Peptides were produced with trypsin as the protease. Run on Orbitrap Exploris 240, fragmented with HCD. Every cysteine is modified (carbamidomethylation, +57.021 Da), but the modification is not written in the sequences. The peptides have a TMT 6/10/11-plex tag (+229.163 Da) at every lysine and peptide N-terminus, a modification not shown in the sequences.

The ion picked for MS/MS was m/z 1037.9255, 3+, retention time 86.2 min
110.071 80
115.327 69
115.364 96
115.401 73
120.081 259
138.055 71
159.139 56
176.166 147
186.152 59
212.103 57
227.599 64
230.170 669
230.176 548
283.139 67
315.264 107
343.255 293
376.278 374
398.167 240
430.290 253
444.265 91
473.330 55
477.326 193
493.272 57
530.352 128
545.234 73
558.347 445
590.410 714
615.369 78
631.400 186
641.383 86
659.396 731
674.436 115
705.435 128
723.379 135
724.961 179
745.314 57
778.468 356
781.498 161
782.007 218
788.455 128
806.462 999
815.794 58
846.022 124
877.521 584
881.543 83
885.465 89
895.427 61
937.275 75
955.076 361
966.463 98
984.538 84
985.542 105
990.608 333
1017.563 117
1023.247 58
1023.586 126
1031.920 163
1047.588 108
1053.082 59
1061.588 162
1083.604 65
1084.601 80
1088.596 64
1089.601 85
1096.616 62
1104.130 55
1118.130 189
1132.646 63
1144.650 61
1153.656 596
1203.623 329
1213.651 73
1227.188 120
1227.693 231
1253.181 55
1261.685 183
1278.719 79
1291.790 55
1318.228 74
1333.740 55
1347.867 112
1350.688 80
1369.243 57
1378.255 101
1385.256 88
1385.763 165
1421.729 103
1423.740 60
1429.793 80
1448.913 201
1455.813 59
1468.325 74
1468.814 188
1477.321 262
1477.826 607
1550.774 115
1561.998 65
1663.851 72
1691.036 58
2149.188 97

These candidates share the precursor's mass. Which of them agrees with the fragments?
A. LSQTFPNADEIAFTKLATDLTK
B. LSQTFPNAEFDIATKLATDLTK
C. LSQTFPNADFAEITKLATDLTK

Candidate C. Ion matches (b and y): 27 for A, 25 for B and 35 for C.

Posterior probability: 0.99
Peak assignments: 376.278: y1; 477.326: y2; 590.410: y3; 705.435: y4; 877.521: y6; 990.608: y7; 1347.867: y8; 674.436: y8 2+; 1448.913: y9; 724.961: y9 2+; 1561.998: y10; 781.498: y10 2+; 1691.036: y11; 846.022: y11 2+; 881.543: y12 2+; 955.076: y13 2+; 1227.188: y18 2+; 1385.256: y21 2+; 343.255: b1; 430.290: b2; 558.347: b3; 659.396: b4; 806.462: b5; 1017.563: b7; 1088.596: b8; 1203.623: b9; 1350.688: b10; 1421.729: b11; 1550.774: b12; 1663.851: b13; 1061.588: b15 2+; 1118.130: b16 2+; 1153.656: b17 2+; 1261.685: b19 2+; 1318.228: b20 2+; 1096.616: y16-NH3 2+; 641.383: b4-H2O; 788.455: b5-H2O; 1053.082: b15-NH3 2+; 1144.650: b17-H2O 2+; 1253.181: b19-NH3 2+; 315.264: a1; 530.352: a3; 631.400: a4; 778.468: a5; 1031.920: p-H2O 3+; 212.103: internal PN; 283.139: internal PNA; 398.167: internal PNAD; 545.234: internal PNADF; 120.081: imm. F; 230.170: cleaved tag; 1089.601: b8 isotope; 1227.693: y18 2+ isotope; 1385.763: y21 2+ isotope